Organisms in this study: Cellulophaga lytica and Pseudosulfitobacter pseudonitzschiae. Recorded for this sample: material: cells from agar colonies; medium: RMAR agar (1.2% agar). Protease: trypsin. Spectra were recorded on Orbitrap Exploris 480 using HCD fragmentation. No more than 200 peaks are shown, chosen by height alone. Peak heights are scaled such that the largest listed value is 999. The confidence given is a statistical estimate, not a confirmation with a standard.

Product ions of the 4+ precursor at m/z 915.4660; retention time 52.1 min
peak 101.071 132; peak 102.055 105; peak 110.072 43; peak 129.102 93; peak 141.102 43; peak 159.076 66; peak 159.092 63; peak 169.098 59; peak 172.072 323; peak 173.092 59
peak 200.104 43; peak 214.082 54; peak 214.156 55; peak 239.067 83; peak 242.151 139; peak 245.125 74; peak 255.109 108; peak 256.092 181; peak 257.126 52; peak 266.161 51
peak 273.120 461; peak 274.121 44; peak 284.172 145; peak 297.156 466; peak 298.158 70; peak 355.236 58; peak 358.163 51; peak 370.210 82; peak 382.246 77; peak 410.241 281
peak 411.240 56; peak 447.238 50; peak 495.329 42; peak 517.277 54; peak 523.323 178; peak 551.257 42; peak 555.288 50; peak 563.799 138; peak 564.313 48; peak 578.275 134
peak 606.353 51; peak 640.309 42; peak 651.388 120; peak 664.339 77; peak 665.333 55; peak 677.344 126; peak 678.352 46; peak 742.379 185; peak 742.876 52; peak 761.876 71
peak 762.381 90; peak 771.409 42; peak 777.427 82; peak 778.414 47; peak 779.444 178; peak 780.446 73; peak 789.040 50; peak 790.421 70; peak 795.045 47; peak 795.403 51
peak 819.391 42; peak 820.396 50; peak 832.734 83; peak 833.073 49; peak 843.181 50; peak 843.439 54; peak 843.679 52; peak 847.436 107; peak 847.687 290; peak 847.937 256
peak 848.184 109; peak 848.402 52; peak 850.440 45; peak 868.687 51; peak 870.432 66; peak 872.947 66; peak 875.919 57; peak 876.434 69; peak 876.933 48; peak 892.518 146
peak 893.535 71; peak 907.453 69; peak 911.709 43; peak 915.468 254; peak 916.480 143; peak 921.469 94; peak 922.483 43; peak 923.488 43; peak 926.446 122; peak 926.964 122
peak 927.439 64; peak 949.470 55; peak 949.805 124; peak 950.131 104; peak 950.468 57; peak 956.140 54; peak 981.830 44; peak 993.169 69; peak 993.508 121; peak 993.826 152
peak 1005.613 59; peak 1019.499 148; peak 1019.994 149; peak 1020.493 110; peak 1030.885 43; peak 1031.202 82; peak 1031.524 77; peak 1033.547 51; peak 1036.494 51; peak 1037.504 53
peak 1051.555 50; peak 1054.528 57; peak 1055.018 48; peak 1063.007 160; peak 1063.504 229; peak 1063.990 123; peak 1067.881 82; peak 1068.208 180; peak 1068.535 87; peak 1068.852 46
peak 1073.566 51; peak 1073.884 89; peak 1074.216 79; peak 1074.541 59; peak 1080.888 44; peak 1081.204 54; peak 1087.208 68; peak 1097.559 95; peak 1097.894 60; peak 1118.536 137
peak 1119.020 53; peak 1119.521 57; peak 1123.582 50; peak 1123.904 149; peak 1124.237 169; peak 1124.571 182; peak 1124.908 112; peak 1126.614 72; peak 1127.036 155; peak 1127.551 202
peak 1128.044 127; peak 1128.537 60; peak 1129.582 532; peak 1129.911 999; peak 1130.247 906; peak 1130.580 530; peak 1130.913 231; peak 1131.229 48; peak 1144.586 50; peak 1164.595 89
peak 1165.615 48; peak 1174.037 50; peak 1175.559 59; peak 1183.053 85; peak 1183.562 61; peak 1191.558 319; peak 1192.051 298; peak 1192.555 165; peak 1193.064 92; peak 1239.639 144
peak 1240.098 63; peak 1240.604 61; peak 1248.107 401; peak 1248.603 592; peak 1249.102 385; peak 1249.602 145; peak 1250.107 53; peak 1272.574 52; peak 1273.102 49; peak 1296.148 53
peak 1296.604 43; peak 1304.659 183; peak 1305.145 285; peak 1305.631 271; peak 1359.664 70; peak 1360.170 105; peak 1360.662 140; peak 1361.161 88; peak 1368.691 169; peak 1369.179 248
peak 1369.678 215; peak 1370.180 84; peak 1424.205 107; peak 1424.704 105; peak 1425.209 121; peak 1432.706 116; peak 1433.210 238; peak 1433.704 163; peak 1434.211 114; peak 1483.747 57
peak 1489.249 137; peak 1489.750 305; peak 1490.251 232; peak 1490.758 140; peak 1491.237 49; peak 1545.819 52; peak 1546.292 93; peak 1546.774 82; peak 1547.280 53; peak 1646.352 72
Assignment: NGTPAQILQQILEQSWTLDKDDKDMIVMYHK
ID confidence: 99%
Elemental formula: C161H256N42O51S2 | Precursor error: +4.9 ppm | Explained intensity: 64% | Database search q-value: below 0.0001 | Organism: Cellulophaga lytica | Observed mass: 3657.835 Da | Order taken from the database: N1-G2, P4-A5, Q6-I7, K20-D21, H30-K31
Fragment annotation:
- y_2, 284.172
- y_3, 447.238
- y_4, 578.275
- y_5, 677.344
- y_6, 790.421
- y_7, 921.469
- y_8, 1036.494
- y_9, 1164.595
- y_10++, 640.309
- y_12++, 761.876
- y_13++, 819.391
- y_14++, 875.919
- y_15++, 926.446
- y_16++, 1019.499
- y_17++, 1063.007
- y_18++, 1127.036
- y_19++, 1191.558
- y_21++, 1304.659
- y_22++, 1368.691
- y_23++, 1432.706
- y_24++, 1489.249
- y_24+++, 993.169
- y_26+++, 1073.566
- y_28+++, 1129.582
- y_28++++, 847.436
- b_2, 172.072
- b_3, 273.120
- b_10, 1051.555
- b_22++, 1248.107
- y_1-H2O, 129.102
- y_2-H2O, 266.161
- y_18-NH3++, 1118.536
- y_19-NH3++, 1183.053
- y_21-NH3++, 1296.148
- y_22-H2O++, 1359.664
- y_23-NH3++, 1424.205
- b_3-H2O, 255.109
- b_3-NH3, 256.092
- b_6-H2O, 551.257
- b_7-H2O, 664.339
- b_7-NH3, 665.333
- b_8-H2O, 777.427
- b_8-NH3, 778.414
- b_10-H2O, 1033.547
- a_3, 245.125
- prec++++, 915.468
- internal PA-CO, 141.102
- internal GT, 159.076
- internal PA, 169.098
- internal AQ, 200.104
- internal QI-CO, 214.156
- internal QI, 242.151
- internal QQ, 257.126
- internal SW, 274.121
- internal PAQ, 297.156
- internal QIL, 355.236
- internal LQQ, 370.210
- internal PAQI, 410.241
- internal PAQIL, 523.323
- Q immonium, 101.071
- E immonium, 102.055
- H immonium, 110.072
- W immonium, 159.092
- internal PAQ isotope, 298.158
- internal PAQI isotope, 411.240
- y_5 isotope, 678.352
- y_12++ isotope, 762.381
- y_28++++ isotope, 847.687
- y_28++++ 2nd isotope, 847.937
- y_28++++ 3rd isotope, 848.184
- y_24+++ isotope, 993.508
- y_16++ isotope, 1019.994
- y_16++ 2nd isotope, 1020.493
- y_8 isotope, 1037.504
- y_17++ isotope, 1063.504
- y_28+++ isotope, 1129.911
- y_28+++ 2nd isotope, 1130.247
- y_28+++ 3rd isotope, 1130.580
- y_19-NH3++ isotope, 1183.562
- y_19++ isotope, 1192.051
- y_19++ 2nd isotope, 1192.555
- y_19++ 3rd isotope, 1193.064
- b_22++ isotope, 1248.603
- b_22++ 2nd isotope, 1249.102
- b_22++ 3rd isotope, 1249.602
- y_22-H2O++ isotope, 1360.170
- y_22-H2O++ 2nd isotope, 1360.662
- y_22-H2O++ 3rd isotope, 1361.161
- y_23-NH3++ isotope, 1424.704
- y_23-NH3++ 2nd isotope, 1425.209
- y_23++ isotope, 1433.210
- y_23++ 2nd isotope, 1433.704
- y_23++ 3rd isotope, 1434.211
- y_24++ isotope, 1489.750
- y_24++ 2nd isotope, 1490.251
- y_24++ 3rd isotope, 1490.758